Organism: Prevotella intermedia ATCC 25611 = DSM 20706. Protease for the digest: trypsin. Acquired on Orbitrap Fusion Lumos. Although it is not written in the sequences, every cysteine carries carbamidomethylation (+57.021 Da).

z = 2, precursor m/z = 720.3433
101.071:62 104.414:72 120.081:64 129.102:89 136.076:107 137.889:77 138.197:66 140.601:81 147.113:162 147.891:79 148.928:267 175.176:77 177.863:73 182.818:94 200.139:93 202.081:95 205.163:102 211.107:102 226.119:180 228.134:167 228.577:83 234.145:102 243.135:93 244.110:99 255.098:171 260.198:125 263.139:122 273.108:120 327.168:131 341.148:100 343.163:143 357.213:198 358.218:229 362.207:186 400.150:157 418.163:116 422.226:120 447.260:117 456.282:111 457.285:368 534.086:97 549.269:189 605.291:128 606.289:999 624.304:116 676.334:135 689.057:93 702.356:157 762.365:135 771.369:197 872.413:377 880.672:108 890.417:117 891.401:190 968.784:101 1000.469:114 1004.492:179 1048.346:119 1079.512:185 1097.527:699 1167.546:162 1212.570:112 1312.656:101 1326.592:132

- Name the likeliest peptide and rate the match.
  INDPQTFW[Oxidation]STSK
Confidence in the match: fairly high

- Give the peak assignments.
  {"606.289": "y5-H2O", "1097.527": "y9", "872.413": "y7", "771.369": "y6", "549.269": "y9²⁺", "1079.512": "y9-H2O", "226.119": "internal PQ", "228.134": "b2", "147.113": "y1", "343.163": "b3", "1326.592": "y11", "327.168": "internal PQT", "422.226": "y4", "624.304": "y5", "1000.469": "y8", "1212.570": "y10", "211.107": "b2-NH3", "234.145": "y2", "341.148": "internal DPQ", "200.139": "a2", "129.102": "y1-H2O", "120.081": "Imm-F", "101.071": "Imm-Q"}

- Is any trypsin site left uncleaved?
  It has none.